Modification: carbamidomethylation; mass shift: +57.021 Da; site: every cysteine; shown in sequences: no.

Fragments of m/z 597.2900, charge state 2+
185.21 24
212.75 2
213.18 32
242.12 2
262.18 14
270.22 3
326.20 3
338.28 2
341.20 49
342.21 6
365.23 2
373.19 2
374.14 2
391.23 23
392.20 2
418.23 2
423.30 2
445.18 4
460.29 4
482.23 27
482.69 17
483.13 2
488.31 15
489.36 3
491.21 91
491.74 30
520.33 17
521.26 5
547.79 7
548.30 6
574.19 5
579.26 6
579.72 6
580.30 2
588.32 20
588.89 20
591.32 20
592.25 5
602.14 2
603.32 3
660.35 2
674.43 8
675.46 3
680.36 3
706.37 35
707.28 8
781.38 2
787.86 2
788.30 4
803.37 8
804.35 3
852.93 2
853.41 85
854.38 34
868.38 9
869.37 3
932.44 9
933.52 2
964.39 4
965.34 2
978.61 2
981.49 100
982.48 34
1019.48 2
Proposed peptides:
1. VIQFDAEESR | confident
Molecular formula: C51H80N14O19
Theoretical neutral mass: 1192.5724 Da
Precursor mass error: -5.8 ppm
Intensity explained: 83%
Bond coverage: 9 of 9
Source protein: ABM domain-containing protein (AB1Y20_016256, A0AB34IFF6)
Taxon: Prymnesium parvum
Precursor neutral mass: 1192.565 Da
Order taken from the database: none
Fragment assignments: 185.21 is a2+, 213.18 is b2+, 262.18 is y2+, 341.20 is b3+, 373.19 is y3-H2O+, 391.23 is y3+, 392.20 is y3+ isotope, 460.29 is a4+, 482.23 is y8-H2O++, 488.31 is b4+, 489.36 is b4+ isotope, 491.21 is y8++, 520.33 is y4+, 521.26 is y4+ isotope, 547.79 is y9++, 574.19 is y5-NH3+, 588.32 is p-H2O++, 591.32 is y5+, 592.25 is y5+ isotope, 603.32 is b5+, 674.43 is b6+, 675.46 is b6+ isotope, 706.37 is y6+, 707.28 is y6+ isotope, 803.37 is b7+, 804.35 is b7+ isotope, 853.41 is y7+, 854.38 is y7+ isotope, 932.44 is b8+, 933.52 is b8+ isotope, 964.39 is y8-NH3+, 965.34 is y8-NH3+ isotope, 981.49 is y8+, 982.48 is y8+ isotope, 1019.48 is b9+

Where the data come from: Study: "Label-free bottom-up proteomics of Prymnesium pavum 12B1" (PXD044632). This one is from Prymnesium parvum. The sample: strain: 12B1; material: lyophilized cell pellet; extract: tryptic peptides (urea/SDS lysate). The digesting enzyme was trypsin. Spectra were recorded on Orbitrap Fusion using CID fragmentation. Fragment tolerance: 0.5 m/z.